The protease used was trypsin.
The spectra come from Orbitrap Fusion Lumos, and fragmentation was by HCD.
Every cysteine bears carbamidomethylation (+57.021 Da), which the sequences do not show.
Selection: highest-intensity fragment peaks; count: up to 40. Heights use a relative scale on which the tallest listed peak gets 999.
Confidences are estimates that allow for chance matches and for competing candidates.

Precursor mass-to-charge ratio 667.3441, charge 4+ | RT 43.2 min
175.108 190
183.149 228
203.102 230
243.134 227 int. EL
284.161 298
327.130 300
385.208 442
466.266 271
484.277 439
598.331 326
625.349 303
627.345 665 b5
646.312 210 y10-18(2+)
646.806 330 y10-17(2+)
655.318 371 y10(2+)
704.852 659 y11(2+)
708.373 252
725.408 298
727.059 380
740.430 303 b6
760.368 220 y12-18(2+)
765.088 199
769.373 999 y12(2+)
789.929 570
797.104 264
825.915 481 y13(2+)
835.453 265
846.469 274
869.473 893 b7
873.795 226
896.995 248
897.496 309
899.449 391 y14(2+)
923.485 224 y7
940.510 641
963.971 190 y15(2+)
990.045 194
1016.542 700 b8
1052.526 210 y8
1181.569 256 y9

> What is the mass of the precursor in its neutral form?
2665.347 Da [(m/z − 1.00728) × 4].

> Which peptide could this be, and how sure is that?
KLQQELEFLEVQEEYIKDEQK (confidence 0.99)

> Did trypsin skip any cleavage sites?
2 found, after K1 and K17.

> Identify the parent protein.
26S proteasome regulatory subunit 6B (PSMC4, P43686, Homo sapiens), residues 46 to 66; the same sequence is also encoded elsewhere (other genes: 1).

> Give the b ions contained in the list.
b5, b6, b7 and b8.